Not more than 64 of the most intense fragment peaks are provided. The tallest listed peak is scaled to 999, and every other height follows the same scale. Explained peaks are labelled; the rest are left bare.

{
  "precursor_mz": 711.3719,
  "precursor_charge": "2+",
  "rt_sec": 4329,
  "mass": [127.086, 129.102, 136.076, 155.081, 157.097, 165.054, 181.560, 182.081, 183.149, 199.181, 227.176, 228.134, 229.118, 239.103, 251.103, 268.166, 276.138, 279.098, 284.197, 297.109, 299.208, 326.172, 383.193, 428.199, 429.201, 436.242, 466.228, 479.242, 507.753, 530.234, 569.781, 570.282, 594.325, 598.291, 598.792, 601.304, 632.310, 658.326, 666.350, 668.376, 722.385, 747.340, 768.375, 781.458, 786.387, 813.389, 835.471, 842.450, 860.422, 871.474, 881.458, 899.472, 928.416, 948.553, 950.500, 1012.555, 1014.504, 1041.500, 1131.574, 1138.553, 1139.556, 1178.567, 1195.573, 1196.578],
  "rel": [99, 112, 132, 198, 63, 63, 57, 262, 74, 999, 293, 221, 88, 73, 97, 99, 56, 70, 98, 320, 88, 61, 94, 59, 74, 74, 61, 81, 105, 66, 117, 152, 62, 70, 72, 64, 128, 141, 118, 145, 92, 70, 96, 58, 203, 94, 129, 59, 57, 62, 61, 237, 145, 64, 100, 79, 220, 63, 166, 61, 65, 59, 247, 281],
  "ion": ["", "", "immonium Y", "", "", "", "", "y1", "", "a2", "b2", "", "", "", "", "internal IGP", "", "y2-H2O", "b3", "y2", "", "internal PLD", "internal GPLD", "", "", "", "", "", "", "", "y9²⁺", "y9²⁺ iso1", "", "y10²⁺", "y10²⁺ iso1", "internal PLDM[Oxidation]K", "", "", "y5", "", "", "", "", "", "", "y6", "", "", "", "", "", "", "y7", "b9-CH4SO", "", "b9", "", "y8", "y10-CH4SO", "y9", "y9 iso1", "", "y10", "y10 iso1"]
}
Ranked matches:
1. IIGPLDM[Oxidation]KQIDY (confidence 0.99)
Mods: oxidation on M7; Chemical formula: C64H104N14O20S; Calculated monoisotopic mass: 1420.7272 Da; Precursor mass error: +1.4 ppm; Backbone bonds with an ion: 9 of 11; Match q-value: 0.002; Precursor neutral mass: 1420.729 Da; Termini: one end was not made by the enzyme

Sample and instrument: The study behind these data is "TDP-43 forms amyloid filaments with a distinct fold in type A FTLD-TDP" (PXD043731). The sample analysed here came from Homo sapiens. Protease for the digest: chymotrypsin. Acquisition: HCD on Orbitrap Eclipse.